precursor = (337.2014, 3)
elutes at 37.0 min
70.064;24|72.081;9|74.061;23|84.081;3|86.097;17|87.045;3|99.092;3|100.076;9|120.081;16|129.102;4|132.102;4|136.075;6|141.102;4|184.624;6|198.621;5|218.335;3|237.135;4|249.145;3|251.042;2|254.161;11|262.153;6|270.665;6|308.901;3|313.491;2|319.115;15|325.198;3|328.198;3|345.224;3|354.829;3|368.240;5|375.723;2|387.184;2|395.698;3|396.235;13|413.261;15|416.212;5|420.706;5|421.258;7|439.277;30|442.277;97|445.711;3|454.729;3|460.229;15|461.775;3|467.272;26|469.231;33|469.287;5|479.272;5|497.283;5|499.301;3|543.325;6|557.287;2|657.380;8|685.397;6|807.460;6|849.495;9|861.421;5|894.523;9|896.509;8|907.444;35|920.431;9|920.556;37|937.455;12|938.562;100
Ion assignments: 685.397 y7, 421.258 y8^2+, 938.562 y9, 325.198 b3, 396.235 b4, 198.621 b4^2+, 497.283 b5, 249.145 b5^2+, 920.556 b9, 479.272 b5-18, 141.102 a2, 368.240 a4, 469.287 a5, 70.064 Imm-P, 72.081 Imm-V, 74.061 Imm-T
Proposed sequence: APRATRAPVA
How sure: 0.99
Could also be: -
Mods: none; Elemental formula: C43H76N16O12; Mass error: -0.5 ppm; Bonds covered: 6 of 9; Source protein: Zinc finger protein 574 (ZNF574, Q6ZN55); Residues: 707-716; Measured neutral mass: 1008.582 Da

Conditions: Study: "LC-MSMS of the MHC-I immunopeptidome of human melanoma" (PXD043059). Taxon: Homo sapiens. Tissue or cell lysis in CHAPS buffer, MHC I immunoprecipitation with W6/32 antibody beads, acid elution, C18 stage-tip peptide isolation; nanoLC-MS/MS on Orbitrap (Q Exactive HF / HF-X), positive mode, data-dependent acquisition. Sample preparation did not include digestion with a protease.